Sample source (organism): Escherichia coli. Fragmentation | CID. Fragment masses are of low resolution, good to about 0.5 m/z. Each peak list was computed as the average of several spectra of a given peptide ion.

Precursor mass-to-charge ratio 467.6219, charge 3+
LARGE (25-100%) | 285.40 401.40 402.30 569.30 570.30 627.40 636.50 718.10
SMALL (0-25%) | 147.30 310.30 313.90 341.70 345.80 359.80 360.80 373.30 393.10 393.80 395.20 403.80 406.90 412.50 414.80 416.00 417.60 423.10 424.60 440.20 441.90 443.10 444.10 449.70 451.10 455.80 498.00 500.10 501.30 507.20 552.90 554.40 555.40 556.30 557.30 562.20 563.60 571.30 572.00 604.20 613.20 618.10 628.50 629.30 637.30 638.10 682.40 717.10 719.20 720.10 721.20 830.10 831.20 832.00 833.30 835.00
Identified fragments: y3 +LLK = 373.30, y5 +PV = 569.30, y5 2+ = 285.40, y6 +L = 682.40, y6 2+ = 341.70, y12 2+ = 636.50, b6 = 618.10, b11-H2O 2+ = 562.20, y5 13C = 570.30
Best match: QYVVGATLPVLLK
Reliability: 0.95
Modifications: none; Molecular formula: C67H113N15O17; Theoretical neutral mass: 1399.8439 Da; Taxon: Escherichia coli